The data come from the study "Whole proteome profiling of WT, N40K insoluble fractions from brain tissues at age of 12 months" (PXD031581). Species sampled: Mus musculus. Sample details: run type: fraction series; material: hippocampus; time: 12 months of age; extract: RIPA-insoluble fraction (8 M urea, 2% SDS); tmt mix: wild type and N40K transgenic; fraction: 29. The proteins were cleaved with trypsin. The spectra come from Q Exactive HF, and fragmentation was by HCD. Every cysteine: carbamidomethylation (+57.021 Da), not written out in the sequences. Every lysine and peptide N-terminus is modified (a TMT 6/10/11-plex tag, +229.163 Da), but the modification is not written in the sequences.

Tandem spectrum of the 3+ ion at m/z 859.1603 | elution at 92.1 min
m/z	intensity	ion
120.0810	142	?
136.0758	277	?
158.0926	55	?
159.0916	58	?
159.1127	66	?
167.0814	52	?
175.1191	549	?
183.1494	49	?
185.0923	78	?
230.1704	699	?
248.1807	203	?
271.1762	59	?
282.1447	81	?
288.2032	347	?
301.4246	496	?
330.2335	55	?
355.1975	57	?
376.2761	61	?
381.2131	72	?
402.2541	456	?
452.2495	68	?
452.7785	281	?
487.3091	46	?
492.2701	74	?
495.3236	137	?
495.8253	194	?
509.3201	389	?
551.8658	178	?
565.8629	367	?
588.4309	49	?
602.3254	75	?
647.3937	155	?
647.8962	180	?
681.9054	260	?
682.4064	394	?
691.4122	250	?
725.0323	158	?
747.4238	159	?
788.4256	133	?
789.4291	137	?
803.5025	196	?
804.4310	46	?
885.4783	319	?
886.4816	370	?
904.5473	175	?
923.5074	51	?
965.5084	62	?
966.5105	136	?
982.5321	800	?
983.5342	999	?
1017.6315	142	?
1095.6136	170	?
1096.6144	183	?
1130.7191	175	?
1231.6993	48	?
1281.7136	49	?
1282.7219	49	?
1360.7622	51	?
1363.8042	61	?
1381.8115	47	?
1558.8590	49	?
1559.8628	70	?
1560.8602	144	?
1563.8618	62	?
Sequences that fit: none found
Measured neutral mass: 2574.459 Da